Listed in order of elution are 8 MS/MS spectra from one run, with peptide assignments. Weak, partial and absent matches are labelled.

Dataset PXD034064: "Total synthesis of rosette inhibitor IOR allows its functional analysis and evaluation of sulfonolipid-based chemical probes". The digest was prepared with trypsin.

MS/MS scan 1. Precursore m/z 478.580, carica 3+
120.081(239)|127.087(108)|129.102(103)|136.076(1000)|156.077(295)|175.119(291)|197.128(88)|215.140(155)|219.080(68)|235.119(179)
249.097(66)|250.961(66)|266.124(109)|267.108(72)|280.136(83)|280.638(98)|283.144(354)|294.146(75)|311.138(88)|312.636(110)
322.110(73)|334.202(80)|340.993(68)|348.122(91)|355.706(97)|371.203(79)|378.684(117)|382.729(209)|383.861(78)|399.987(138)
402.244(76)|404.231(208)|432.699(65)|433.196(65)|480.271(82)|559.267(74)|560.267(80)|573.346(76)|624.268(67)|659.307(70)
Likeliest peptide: NPVSNDPHK(+43.01)VQR
Est. probability: 40%
Alternative assignments: other (prob. 60%)
Assigned peaks:
175.119 y1
294.146 b3-NH3
355.706 y5^2
402.244 y3
404.231 y6^2
573.346 y4

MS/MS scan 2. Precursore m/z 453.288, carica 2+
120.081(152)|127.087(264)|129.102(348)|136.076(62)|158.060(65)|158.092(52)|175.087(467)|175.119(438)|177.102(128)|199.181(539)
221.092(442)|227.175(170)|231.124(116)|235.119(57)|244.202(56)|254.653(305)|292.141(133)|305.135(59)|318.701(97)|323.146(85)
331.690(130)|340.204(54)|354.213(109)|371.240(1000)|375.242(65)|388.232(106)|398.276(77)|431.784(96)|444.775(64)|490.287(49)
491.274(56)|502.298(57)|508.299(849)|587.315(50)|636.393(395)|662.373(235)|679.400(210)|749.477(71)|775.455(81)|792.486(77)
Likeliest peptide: LLK(+43.01)HPVR
Est. probability: 90%
Modified residues: carbamylation on K3
Theoretical neutral mass: 904.5607 Da
From protein: Eukaryotic polypeptide chain release factor 3 (PTSG_07771, F2UGA4)
Organism: Salpingoeca rosetta
Assigned peaks:
158.092 y1-NH3
175.119 y1
199.181 a2
227.175 b2
235.119 internal-HP
254.653 y4^2
331.690 y5-NH3^2
340.204 y5^2
354.213 y3-NH3
371.240 y3
388.232 y6-NH3^2
398.276 b3
444.775 prec-NH3^2
490.287 y4-H2O
491.274 y4-NH3
508.299 y4
662.373 y5-NH3
679.400 y5
775.455 y6-NH3
792.486 y6

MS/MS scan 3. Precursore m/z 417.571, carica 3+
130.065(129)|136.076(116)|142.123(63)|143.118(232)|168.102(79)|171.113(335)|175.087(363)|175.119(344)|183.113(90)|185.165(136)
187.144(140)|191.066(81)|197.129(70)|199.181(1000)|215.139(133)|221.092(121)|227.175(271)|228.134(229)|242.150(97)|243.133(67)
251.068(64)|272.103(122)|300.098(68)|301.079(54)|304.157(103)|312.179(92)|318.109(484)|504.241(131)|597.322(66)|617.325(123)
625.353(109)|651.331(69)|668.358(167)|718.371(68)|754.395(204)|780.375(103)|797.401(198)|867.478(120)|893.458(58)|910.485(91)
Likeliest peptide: LGAVIEANK(+43.01)HR
Est. probability: 90%
Modified residues: carbamylation on K9
Theoretical neutral mass: 1249.6891 Da
From protein: DM10 domain-containing protein (PTSG_01492, F2U0H9)
Organism: Salpingoeca rosetta
Assigned peaks:
143.118 a2
171.113 b2
175.119 y1
228.134 internal-GAV
242.150 b3
312.179 y2
597.322 y4
651.331 y5-NH3
668.358 y5
780.375 y6-NH3
797.401 y6
893.458 y7-NH3
910.485 y7

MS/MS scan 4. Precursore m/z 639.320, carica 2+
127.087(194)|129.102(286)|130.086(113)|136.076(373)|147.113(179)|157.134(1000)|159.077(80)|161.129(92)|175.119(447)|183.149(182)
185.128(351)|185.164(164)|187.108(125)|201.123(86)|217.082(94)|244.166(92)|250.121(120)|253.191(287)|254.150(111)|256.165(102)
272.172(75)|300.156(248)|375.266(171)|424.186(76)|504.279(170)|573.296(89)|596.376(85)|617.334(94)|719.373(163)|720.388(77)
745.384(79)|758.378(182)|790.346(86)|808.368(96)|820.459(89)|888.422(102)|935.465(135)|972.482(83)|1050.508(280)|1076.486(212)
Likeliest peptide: AIDDTSK(+43.01)TLDR
Est. probability: 25%
Alternative assignments: (+43.01)-AIDDTSKTLDR (prob. 5%); other (prob. 70%)
Assigned peaks for the first candidate:
157.134 a2
175.119 y1
185.128 b2
300.156 b3
504.279 y4
745.384 y6-NH3
1076.486 y9-NH3

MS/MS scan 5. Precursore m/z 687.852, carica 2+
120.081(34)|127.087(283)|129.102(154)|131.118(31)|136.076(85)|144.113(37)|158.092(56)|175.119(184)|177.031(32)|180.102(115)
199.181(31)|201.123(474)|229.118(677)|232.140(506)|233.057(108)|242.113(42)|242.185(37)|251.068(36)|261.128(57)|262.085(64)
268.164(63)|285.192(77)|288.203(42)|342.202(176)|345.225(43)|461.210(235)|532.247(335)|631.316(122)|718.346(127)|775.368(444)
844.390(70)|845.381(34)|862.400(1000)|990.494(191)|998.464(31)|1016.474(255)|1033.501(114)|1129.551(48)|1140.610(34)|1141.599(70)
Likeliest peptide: DLIK(+43.01)SGSVAGGDGR
Est. probability: 90%
Modified residues: carbamylation on K4
Theoretical neutral mass: 1373.6899 Da
From protein: ubiquitinyl hydrolase 1 (PTSG_13270, F2URH5)
Organism: Salpingoeca rosetta
Assigned peaks:
158.092 y1-NH3
175.119 y1
201.123 a2
229.118 b2
232.140 y2
285.192 internal-IK(+43.01)
342.202 b3
461.210 y5
532.247 y6
631.316 y7
718.346 y8
775.368 y9
844.390 y10-H2O
845.381 y10-NH3
862.400 y10
1016.474 y11-NH3
1033.501 y11
1129.551 y12-NH3

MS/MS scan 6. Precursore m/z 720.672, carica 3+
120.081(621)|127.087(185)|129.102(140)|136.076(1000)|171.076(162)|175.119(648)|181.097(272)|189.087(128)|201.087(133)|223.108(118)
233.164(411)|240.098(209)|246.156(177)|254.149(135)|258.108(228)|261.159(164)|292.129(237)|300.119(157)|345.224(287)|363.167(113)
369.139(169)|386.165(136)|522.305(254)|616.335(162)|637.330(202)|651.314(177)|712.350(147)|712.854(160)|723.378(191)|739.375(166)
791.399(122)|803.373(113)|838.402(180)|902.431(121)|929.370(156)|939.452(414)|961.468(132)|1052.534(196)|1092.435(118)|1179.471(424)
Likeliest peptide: YQQEQEQIASM(+15.99)K(+43.01)DYIAR
Est. probability: 35%
Alternative assignments: other (prob. 65%)
Assigned peaks:
136.076 immonium Y
175.119 y1
246.156 y2
292.129 b2
386.165 internal-QQE
522.305 y4
637.330 y5
791.399 y6-NH3

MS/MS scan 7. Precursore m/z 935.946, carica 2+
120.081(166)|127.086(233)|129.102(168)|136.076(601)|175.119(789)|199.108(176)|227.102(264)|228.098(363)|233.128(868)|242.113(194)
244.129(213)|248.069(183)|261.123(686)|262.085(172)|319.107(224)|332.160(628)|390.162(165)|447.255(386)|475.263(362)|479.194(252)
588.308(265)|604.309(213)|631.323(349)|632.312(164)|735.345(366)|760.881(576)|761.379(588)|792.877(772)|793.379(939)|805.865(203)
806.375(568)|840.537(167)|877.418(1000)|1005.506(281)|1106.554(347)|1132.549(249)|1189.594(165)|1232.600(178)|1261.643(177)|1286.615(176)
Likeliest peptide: no peptide assigned

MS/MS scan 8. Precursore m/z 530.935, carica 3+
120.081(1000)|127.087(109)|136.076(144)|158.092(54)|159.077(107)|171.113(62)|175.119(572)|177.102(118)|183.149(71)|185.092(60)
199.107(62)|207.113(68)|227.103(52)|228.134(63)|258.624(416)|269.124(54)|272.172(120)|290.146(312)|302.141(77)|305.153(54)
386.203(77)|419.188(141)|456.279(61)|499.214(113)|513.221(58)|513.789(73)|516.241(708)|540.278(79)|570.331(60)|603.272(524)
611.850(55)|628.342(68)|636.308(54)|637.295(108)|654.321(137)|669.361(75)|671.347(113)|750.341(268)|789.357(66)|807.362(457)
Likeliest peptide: TGLNK(+43.01)NLGFSPEDR
Est. probability: 90%
Modified residues: carbamylation on K5
Theoretical neutral mass: 1589.7798 Da
From protein: Bifunctional 3'-phosphoadenosine 5'-phosphosulfate synthase (PTSG_04127, F2U6N6)
Organism: Salpingoeca rosetta
Assigned peaks:
120.081 immonium F
158.092 y1-NH3
159.077 b2
171.113 internal-GL
175.119 y1
185.092 internal-SP
199.107 internal-PE-CO
227.103 internal-PE
228.134 internal-LN
258.624 y4^2
290.146 y2
302.141 y5^2
386.203 b4
419.188 y3
499.214 y4-NH3
516.241 y4
540.278 b5-NH3
603.272 y5
654.321 b6-NH3
671.347 b6
750.341 y6
789.357 y7-H2O
807.362 y7